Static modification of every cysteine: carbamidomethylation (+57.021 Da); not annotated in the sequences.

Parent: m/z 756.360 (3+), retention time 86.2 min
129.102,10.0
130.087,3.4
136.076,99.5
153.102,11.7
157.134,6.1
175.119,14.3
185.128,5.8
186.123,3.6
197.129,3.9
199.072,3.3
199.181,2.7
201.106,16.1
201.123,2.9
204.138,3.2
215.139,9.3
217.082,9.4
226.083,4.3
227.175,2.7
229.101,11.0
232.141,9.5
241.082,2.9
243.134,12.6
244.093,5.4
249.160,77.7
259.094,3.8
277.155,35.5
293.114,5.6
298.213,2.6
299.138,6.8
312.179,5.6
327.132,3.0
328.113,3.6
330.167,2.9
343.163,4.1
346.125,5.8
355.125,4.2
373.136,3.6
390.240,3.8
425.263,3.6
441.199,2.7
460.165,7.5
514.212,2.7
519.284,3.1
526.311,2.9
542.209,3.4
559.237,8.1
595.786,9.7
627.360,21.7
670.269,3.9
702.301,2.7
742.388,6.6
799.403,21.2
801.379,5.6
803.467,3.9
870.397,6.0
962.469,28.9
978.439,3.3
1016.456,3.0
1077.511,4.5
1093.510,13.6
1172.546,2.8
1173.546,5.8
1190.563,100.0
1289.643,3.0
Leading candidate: YILESEENVPMYGDTTIHR (0.99)
Chemical formula: C99H151N25O34S
Calculated mass: 2266.0576 Da
Bond coverage: 14 of 18
Measured neutral mass: 2266.058 Da
Residues whose order the peaks leave open: Y1-I2, S5-N8
Marked peaks:
  175.12 y1
  312.18 y2
  425.26 y3
  526.31 y4
  627.36 y5
  742.39 y6
  799.40 y7
  962.47 y8
  1093.51 y9
  1190.56 y10
  595.79 y10++
  1289.64 y11
  277.16 b2
  390.24 b3
  519.28 b4
  978.44 b8
  1077.51 b9
  1172.55 y10-H2O
  1173.55 y10-NH3
  249.16 a2
  197.13 internal-VP
  199.07 internal-ES-H2O
  199.18 internal-IL-CO
  201.11 internal-PM-CO
  215.14 internal-TI
  217.08 internal-ES
  226.08 internal-EN-H2O
  227.18 internal-IL
  229.10 internal-PM
  241.08 internal-EE-H2O
  243.13 internal-LE
  244.09 internal-EN
  259.09 internal-EE
  328.11 internal-ESE-H2O
  330.17 internal-LES
  343.16 internal-ENV
  346.13 internal-ESE
  355.13 internal-EEN-H2O
  373.14 internal-EEN
  460.17 internal-SEEN
  136.08 imm Y

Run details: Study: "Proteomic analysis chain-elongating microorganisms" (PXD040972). Sample conditions: organism: Clostridium kluyveri-dominated enrichment culture; material: cell pellet; medium: mineral medium. Proteins were proteolysed with trypsin. Spectra from Q Exactive, fragmentation method HCD.